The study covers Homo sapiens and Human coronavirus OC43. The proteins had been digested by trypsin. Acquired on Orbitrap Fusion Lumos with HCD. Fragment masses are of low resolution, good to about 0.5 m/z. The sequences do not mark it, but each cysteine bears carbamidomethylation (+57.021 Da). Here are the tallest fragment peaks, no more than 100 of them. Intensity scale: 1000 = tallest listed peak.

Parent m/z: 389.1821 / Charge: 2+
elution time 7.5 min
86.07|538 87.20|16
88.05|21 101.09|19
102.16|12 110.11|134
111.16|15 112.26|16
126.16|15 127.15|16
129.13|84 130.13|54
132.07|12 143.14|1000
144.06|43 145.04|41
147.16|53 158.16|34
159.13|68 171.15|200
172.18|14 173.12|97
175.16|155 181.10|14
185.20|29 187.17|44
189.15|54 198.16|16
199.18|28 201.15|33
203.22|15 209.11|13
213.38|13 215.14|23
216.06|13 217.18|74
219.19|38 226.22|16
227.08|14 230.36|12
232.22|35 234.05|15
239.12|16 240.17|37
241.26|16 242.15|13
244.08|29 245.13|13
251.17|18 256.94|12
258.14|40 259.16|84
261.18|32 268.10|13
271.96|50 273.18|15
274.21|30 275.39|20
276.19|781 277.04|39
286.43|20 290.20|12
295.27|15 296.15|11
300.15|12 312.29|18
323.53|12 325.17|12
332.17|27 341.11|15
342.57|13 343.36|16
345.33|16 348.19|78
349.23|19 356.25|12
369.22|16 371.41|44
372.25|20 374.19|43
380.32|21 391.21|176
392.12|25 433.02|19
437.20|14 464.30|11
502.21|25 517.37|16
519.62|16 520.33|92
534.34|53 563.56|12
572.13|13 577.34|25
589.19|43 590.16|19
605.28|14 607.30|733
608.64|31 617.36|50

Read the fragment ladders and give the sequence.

Neutral precursor mass: 776.350 Da, from m/z 389.1821 at charge 2+.

y-ion series, C-terminus onward, starting at 19.018 (water plus a proton):
y1 147.16: +128.14 = K/Q
y2 276.19: +129.03 = E
y3 391.21: +115.02 = D
y4 520.33: +129.12 = E
y5 607.30: +86.97 = S
Subtracting the last y ion from MH+: 170.06 = possibly A + V, or G + L/I

The steps fix [170.06]SEDE(K/Q), where a mass stands for residues that they leave open.

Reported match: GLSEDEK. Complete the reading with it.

- GL: calculated 170.106, observed 170.06
The peptide's calculated mass is 776.355 Da.

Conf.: probable
Fragment assignments: 147.16 y1, 276.19 y2, 391.21 y3, 520.33 y4, 607.30 y5, 171.15 b2, 129.13 y1-H2O, 259.16 y2-NH3, 374.19 y3-NH3, 589.19 y5-H2O, 240.17 b3-H2O, 143.14 a2, 86.07 imm L/I, 392.12 y3 isotope, 590.16 y5-H2O isotope